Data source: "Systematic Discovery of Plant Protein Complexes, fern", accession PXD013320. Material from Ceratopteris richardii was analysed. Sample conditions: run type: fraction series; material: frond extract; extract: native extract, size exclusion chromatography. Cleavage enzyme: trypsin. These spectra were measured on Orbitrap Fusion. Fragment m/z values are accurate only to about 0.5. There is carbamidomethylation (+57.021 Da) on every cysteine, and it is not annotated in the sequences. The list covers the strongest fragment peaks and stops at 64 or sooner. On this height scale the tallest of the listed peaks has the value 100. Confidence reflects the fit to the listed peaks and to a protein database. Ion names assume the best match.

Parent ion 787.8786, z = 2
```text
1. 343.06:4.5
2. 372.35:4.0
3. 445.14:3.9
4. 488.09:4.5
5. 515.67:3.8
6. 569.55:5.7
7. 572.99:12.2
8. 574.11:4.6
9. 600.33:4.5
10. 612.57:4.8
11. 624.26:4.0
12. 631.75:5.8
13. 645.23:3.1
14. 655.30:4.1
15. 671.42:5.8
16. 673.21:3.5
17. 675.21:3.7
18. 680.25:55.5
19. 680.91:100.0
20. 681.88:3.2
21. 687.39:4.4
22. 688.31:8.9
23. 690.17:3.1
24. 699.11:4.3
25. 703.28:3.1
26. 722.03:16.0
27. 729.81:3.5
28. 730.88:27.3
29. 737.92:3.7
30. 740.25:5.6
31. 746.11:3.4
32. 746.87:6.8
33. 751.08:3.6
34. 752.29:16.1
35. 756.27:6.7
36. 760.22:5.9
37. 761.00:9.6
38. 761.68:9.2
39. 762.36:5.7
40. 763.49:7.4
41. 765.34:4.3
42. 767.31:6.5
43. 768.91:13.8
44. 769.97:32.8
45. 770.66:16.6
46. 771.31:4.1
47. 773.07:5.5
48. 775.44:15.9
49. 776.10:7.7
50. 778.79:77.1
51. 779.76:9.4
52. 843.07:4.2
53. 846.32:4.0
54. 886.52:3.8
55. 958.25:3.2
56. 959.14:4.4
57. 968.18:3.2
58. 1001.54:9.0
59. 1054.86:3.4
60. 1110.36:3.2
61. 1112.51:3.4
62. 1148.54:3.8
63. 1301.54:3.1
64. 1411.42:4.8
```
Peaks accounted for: y4 (445.14) | y6 +NE (688.31) | y8 +VV (886.52) | y10 +M(ox)D (1148.54) | y12^2+ +PN (680.25) | y13^2+ +T (730.88) | y13-18^2+ (722.03) | b8-17 (771.31) | b11-18 (1112.51) | y9 or b10 (1001.54) | parent-18^2+ (778.79)
Proposed peptide: GGTPNM(ox)DVVNENLAK, probability 99%
Mods: oxidation on M6; Calculated monoisotopic mass: 1573.7406 Da; Mass error: +1.3 ppm; Share of listed intensity explained: 33%; Bond coverage: 6 of 14; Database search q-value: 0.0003; From protein: glutathione transferase (KP509_07G051100, A0A8T2UEU9); Residues: 128-142